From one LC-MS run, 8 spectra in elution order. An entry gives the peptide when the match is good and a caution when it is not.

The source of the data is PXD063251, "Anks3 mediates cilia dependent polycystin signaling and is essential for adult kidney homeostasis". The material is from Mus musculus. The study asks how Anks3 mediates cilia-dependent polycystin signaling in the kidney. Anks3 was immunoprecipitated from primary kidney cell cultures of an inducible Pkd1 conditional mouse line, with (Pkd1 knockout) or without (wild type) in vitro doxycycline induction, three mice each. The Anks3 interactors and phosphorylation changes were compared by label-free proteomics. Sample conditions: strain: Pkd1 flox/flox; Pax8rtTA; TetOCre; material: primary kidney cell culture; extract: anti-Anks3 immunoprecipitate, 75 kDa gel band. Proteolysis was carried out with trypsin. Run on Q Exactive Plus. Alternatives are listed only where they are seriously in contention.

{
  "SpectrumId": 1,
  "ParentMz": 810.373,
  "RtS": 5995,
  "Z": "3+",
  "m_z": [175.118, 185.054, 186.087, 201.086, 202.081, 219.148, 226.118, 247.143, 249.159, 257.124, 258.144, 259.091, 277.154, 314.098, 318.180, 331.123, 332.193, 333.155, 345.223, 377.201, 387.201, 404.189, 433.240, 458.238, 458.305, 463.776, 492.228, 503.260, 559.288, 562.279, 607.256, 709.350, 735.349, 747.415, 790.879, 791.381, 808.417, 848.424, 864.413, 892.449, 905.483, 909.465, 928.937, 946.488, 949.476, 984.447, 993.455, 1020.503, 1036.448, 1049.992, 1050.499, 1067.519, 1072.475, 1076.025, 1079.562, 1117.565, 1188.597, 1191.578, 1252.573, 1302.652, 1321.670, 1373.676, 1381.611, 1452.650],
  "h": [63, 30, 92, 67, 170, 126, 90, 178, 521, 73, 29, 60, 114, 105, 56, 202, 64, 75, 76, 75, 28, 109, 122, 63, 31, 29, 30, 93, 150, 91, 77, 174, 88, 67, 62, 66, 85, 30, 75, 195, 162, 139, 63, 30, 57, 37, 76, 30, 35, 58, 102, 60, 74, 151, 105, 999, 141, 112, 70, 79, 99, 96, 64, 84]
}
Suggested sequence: SNELEEFKAEC(+57.02)E(+14.02)TLKDDTEK - 85%; SNELEEFKAE(+14.02)C(+57.02)ETLKDDTEK - 5%
The fragments leave the site open.
Molecular formula: C101H161N25O42S; Protein: Band 4.1-like protein 5 (Epb41l5, Q8BGS1); Location: 488-507; Stretches of unproven order: S1-N2, C11-E12, T18-K20
Ion assignments, taking the likeliest candidate: 377.201 y3, 492.228 y4, 607.256 y5, 735.349 y6, 848.424 y7, 949.476 y8, 1252.573 y10, 1381.611 y11, 1452.650 y12, 790.879 y13^2+, 864.413 y14^2+, 928.937 y15^2+, 993.455 y16^2+, 1049.992 y17^2+, 202.081 b2, 331.123 b3, 258.144 y2-H2O, 984.447 y16-H2O^2+, 185.054 b2-NH3, 314.098 b3-NH3, 791.381 y13^2+ isotope, 1050.499 y17^2+ isotope

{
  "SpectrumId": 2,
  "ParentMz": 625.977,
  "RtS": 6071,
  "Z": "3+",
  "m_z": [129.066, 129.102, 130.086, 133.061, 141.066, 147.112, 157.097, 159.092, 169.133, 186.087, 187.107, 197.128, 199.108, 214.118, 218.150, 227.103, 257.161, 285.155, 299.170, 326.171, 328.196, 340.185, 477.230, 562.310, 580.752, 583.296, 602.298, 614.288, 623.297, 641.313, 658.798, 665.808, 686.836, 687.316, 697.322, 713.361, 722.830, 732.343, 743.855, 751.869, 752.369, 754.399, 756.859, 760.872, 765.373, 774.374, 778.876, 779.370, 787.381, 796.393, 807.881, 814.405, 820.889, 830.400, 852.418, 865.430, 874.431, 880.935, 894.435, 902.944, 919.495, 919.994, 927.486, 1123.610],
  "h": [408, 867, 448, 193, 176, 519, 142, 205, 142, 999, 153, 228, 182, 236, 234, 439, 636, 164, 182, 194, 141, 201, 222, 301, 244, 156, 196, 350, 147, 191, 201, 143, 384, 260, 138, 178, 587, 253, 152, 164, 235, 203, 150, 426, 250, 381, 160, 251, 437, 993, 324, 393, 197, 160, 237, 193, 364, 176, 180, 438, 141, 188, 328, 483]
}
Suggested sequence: AGGVASGLNHVLTNDLTAK and a calcium ion in place of two protons (+37.947 Da), position not fixed by the fragments - 90%
Protein: Scinderin (Scin, Q60604); Location: 119-137
Ion assignments: 147.112 y1, 218.150 y2, 760.872 y14^2+, 796.393 y15^2+, 874.431 y17^2+, 583.296 y17^3+, 902.944 y18^2+, 602.298 y18^3+, 129.066 b2, 186.087 b3, 285.155 b4, 722.830 b15^2+, 779.370 b16^2+, 129.102 y1-H2O, 130.086 y1-NH3, 623.297 y11-H2O^2+, 751.869 y14-H2O^2+, 787.381 y15-H2O^2+, 894.435 y18-NH3^2+, 820.889 b17-H2O^2+, 257.161 a4, 214.118 int. GGV, 752.369 y14-H2O^2+ isotope

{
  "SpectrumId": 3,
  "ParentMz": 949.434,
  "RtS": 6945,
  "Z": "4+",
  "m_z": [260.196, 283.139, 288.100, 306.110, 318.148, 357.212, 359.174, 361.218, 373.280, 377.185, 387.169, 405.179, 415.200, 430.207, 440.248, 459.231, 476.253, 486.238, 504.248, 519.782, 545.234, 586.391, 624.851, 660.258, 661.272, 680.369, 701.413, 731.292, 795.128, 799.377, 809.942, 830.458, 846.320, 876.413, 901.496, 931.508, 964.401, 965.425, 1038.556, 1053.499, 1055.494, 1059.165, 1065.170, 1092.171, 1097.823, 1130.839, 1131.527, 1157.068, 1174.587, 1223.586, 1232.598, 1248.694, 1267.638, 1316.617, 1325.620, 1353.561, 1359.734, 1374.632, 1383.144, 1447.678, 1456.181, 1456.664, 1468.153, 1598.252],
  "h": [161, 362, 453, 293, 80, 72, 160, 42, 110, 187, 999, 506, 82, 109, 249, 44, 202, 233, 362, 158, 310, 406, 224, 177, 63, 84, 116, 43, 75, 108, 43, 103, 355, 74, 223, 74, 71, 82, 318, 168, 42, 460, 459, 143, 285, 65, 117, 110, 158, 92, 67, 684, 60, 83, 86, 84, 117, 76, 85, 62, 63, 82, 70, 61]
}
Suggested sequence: M(+15.99)ASVVPGQFDDADSSDS(+79.97)ENKELQPIHAEDGGVLLK - 35%; M(+15.99)ASVVPGQFDDADSS(+79.97)DSENKELQPIHAEDGGVLLK - 25%; M(+15.99)ASVVPGQFDDADS(+79.97)SDSENKELQPIHAEDGGVLLK - 25%
The fragments leave the site open.
Protein: Serine/threonine-protein kinase RIO1 (Riok1, Q922Q2); Location: 8-42
Ion assignments, taking the likeliest candidate: 260.196 y2, 373.280 y3, 586.391 y6, 701.413 y7, 830.458 y8, 901.496 y9, 1038.556 y10, 519.782 y10^2+, 1248.694 y12, 624.851 y12^2+, 809.942 y15^2+, 1223.586 y22^2+, 1316.617 y24^2+, 1097.823 y30^3+, 1130.839 y31^3+, 306.110 b3, 405.179 b4, 504.248 b5, 1359.734 y13-NH3, 680.369 y13-NH3^2+, 1174.587 y22-H3PO4^2+, 1456.181 y27-H3PO4^2+, 288.100 b3-H2O, 387.169 b4-H2O, 440.248 b5-CH4SO, 486.238 b5-H2O, 377.185 a4, 476.253 a5, 283.139 int. PGQ, 357.212 int. ASVV, 430.207 int. PGQF, 545.234 int. PGQFD, 660.258 int. PGQFDD

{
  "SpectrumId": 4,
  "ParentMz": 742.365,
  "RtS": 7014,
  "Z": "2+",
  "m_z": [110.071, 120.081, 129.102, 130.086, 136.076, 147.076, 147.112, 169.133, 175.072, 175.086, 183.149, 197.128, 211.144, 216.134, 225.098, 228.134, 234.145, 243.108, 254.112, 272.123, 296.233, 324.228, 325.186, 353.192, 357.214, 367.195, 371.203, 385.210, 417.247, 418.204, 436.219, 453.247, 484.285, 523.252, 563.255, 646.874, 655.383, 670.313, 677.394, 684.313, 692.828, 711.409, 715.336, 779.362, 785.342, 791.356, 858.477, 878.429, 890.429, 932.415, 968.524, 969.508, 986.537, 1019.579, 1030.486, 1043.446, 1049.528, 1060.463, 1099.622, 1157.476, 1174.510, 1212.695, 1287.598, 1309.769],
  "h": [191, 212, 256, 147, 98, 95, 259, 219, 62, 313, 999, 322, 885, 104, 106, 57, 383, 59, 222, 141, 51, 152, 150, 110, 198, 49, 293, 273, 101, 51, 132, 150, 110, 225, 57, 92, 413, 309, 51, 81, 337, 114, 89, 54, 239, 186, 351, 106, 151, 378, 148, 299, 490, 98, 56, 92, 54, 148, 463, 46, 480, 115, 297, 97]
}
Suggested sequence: VPLNQFDFSW(+15.99)SK - 90%
Molecular formula: C70H98N16O20; Protein: ATP-dependent RNA helicase DDX18 (Ddx18, Q8K363); Location: 536-547; Stretches of unproven order: none
Ion assignments: 147.112 y1, 234.145 y2, 436.219 y3, 523.252 y4, 670.313 y5, 785.342 y6, 932.415 y7, 1060.463 y8, 1174.510 y9, 1287.598 y10, 692.828 y11^2+, 197.128 b2, 129.102 y1-H2O, 130.086 y1-NH3, 216.134 y2-H2O, 418.204 y3-H2O, 1043.446 y8-NH3, 1157.476 y9-NH3, 684.313 y11-NH3^2+, 1030.486 b9-H2O, 169.133 a2, 325.186 int. PLN, 453.247 int. PLNQ, 715.336 int. PLNQFD, 120.081 imm. F

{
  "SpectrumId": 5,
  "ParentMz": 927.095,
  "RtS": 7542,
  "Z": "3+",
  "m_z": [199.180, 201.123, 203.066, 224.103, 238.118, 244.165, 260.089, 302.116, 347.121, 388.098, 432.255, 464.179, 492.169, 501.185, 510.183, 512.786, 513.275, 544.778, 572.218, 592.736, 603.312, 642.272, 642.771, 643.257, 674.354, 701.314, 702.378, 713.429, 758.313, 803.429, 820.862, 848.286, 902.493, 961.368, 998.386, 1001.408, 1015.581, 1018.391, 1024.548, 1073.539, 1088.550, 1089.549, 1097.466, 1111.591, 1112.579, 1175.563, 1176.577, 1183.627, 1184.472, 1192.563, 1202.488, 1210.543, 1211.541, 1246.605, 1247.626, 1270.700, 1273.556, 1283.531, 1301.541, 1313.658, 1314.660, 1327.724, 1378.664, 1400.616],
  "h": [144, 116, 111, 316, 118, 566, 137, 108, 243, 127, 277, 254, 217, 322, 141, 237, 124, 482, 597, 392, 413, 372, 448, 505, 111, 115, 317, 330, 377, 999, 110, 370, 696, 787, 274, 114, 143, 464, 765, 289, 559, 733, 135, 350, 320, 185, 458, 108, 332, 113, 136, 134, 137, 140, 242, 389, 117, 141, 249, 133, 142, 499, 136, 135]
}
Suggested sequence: SMDHFDDIGPSVVMASPGM(+15.99)IQNGLSR via the M+2 peak - 70%; SMDHFDDIGPSVVMASP(+15.99)GMIQNGLSR via the M+2 peak - 15%
The fragments leave the site open.
Protein: Cleavage and polyadenylation specificity factor subunit 3 (Cpsf3, Q9QXK7); Location: 313-338
Ion assignments, taking the likeliest candidate: 432.255 y4, 674.354 y6, 1088.550 y10, 544.778 y10^2+, 848.286 b7, 961.368 b8, 1018.391 b9, 1301.541 b12, 1400.616 b13, 1024.548 y10-CH4SO, 1313.658 y13-CH4SO, 1184.472 b11-H2O, 592.736 b11-H2O^2+, 1283.531 b12-H2O, 642.272 b12-H2O^2+, 1273.556 a12, 302.116 int. PGM(+15.99), 642.771 b12-H2O^2+ isotope, 1089.549 y10 isotope, 1314.660 y13-CH4SO isotope

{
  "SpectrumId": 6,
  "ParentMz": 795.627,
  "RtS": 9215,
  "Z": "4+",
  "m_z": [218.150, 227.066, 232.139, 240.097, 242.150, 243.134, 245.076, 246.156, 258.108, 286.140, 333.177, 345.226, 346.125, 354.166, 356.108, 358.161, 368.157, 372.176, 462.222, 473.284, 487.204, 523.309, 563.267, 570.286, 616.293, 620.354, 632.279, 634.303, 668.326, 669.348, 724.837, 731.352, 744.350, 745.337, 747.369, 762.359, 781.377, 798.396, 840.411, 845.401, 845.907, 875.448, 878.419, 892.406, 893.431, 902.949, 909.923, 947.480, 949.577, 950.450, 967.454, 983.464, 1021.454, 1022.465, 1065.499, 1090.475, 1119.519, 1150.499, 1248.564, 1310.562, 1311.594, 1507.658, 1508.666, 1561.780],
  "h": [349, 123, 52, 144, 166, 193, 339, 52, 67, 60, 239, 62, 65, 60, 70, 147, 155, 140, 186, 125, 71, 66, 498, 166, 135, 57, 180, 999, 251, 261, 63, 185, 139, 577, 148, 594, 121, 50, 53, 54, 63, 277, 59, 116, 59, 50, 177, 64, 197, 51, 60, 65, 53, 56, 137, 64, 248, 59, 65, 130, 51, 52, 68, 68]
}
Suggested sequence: ALEQQVEEM(+31.99)KTQLEELEDELQATEDAK - 85%
Molecular formula: C131H215N33O56S; Protein: Myosin-9 (Myh9, Q8VDD5); Location: 1529-1555; Stretches of unproven order: A1-Q5, E8-M9, K10-E14, D18-E19, A26-K27
Ion assignments: 218.150 y2, 333.177 y3, 462.222 y4, 563.267 y5, 634.303 y6, 762.359 y7, 875.448 y8, 1119.519 y10, 1248.564 y11, 570.286 b5, 669.348 b6, 798.396 b7, 1090.475 b9, 845.401 b14^2+, 909.923 b15^2+, 616.293 y6-H2O, 744.350 y7-H2O, 745.337 y7-NH3, 781.377 b7-NH3, 1022.465 b17-NH3^2+, 1508.666 b26-NH3^2+, 227.066 int. ED-H2O, 240.097 int. EQ-H2O, 242.150 int. QL, 243.134 int. LE, 245.076 int. ED, 258.108 int. EQ, 346.125 int. TED, 354.166 int. LEE-H2O, 358.161 int. VEE, 372.176 int. LEE, 487.204 int. ELED, 845.907 b14^2+ isotope

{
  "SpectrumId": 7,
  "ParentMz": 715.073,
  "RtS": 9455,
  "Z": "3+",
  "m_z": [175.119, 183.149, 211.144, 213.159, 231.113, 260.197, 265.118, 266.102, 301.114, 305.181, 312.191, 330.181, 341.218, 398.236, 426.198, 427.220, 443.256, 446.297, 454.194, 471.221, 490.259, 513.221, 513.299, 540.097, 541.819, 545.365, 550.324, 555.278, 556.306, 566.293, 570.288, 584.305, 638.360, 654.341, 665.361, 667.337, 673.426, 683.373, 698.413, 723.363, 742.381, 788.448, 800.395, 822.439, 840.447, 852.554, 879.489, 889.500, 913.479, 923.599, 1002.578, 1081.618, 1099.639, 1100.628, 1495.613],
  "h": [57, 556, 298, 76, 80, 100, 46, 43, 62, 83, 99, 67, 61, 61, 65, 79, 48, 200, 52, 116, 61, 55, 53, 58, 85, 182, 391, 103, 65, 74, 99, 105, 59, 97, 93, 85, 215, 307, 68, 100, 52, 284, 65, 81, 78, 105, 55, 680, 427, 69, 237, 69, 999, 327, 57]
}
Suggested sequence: LN(+0.98)GQGLVFTLPLTDQVSVIK - 95%
Molecular formula: C98H163N23O30; Protein: Splicing factor 3A subunit 1 (Sf3a1, Q8K4Z5); Location: 720-739; Stretches of unproven order: L1-G5, F8-L10, S17-V18, I19-K20
Ion assignments: 260.197 y2, 446.297 y4, 545.365 y5, 673.426 y6, 788.448 y7, 889.500 y8, 1002.578 y9, 1099.639 y10, 550.324 y10^2+, 471.221 b5, 584.305 b6, 683.373 b7, 1081.618 y10-H2O, 454.194 b5-NH3, 566.293 b6-H2O, 665.361 b7-H2O, 913.479 b9-H2O, 556.306 a6, 183.149 int. LP-CO, 211.144 int. LP, 213.159 int. LV, 301.114 int. N(+0.98)GQ, 312.191 int. TLP, 427.220 int. PLTD, 555.278 int. PLTDQ

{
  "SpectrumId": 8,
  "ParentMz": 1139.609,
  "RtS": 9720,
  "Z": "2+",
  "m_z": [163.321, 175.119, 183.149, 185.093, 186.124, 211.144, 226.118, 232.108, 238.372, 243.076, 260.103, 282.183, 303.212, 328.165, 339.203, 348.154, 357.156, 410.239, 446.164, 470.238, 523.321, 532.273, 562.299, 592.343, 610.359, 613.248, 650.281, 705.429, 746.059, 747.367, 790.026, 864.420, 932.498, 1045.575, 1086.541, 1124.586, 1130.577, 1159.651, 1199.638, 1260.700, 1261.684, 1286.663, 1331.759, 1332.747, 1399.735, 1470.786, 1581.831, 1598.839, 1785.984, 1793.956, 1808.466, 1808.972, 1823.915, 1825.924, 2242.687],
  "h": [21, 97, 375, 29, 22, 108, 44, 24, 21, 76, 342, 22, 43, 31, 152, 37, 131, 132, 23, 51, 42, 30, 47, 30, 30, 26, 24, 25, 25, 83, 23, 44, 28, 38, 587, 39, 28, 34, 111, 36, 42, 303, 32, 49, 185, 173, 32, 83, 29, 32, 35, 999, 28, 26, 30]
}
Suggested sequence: GW(+15.99)PIPLQALSLPELSGALEDR - 75%
Ion assignments: 175.119 y1, 532.273 y4, 747.367 y7, 1086.541 y10, 1199.638 y11, 1286.663 y12, 1399.735 y13, 1470.786 y14, 1598.839 y15, 1808.972 y17, 260.103 b2, 357.156 b3, 470.238 b4, 232.108 a2, 183.149 int. PI-CO, 211.144 int. PI, 339.203 int. PLQ, 410.239 int. PLQA, 523.321 int. PLQAL, 610.359 int. PLQALS